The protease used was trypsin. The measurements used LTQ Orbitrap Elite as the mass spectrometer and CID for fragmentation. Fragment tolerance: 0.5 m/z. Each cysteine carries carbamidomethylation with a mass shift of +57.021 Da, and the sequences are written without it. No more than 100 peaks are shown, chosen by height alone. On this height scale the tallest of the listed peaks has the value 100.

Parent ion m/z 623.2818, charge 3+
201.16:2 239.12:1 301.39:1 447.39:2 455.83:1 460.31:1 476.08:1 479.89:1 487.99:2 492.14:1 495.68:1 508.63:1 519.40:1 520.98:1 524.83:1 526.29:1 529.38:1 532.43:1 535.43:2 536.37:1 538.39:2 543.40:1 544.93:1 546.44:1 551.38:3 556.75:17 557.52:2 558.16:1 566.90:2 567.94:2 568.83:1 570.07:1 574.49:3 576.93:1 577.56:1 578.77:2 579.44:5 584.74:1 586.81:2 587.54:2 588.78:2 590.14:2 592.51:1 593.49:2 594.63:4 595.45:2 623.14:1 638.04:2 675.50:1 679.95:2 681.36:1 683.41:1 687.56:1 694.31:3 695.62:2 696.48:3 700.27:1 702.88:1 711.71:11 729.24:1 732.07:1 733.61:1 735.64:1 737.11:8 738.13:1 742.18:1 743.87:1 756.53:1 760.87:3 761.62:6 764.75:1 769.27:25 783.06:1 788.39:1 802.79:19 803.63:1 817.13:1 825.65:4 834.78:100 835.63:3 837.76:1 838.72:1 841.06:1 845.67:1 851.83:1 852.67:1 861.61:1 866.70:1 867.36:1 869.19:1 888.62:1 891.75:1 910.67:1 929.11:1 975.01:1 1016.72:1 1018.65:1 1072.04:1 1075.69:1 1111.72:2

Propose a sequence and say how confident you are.
SIMDFYHHEDLSVM[Oxidation]K - 0.98

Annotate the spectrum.
487.99 [y(8)^2]; 638.04 [y(10)^2]; 711.71 [y(11)^2]; 769.27 [y(12)^2]; 834.78 [y(13)^2]; 825.65 [y(13)-18^2]; 556.75 [y(9)^2 or y(13)^3]

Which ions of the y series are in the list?
y8, y10, y11, y12 and y13.

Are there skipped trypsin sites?
None.

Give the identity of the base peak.
m/z 834.78 is identified as y(13)^2, representing the last 13 residues (MDFYHHEDLSVMK), charge 2+.